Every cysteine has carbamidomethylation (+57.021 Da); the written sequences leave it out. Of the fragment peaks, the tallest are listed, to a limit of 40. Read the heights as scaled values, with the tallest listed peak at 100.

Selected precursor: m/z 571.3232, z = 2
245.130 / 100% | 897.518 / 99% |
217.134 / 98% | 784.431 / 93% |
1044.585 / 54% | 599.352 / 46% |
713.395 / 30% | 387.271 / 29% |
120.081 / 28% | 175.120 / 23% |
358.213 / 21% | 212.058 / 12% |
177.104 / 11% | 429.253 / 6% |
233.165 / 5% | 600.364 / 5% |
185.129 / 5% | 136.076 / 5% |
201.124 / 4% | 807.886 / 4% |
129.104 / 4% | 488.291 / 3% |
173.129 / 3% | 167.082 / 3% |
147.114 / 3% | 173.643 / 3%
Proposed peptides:
1. PFIANPDLVR, very high, 99%
Elemental formula: C53H84N14O14; Intensity explained: 90%; Bonds covered: 7 of 9; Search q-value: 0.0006; From protein: Oxidoreductase, FMN-binding (BruAb2_0331, Q579C2); Position in protein: 331-340; Order not shown by the fragments: P6-D7, L8-V9
Fragment ions:
245.130 → b2
897.518 → y8
217.134 → a2
784.431 → y7
1044.585 → y9
599.352 → y5
713.395 → y6
387.271 → y3
120.081 → immonium F
175.120 → y1
358.213 → b3
429.253 → b4
185.129 → internal IA

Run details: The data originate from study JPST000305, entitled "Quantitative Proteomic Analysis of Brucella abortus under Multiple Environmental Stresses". The origin of the sample is Brucella abortus. The sample: strain: 104-M; material: cells. The sample was digested using trypsin. Acquisition instrument: Q Exactive.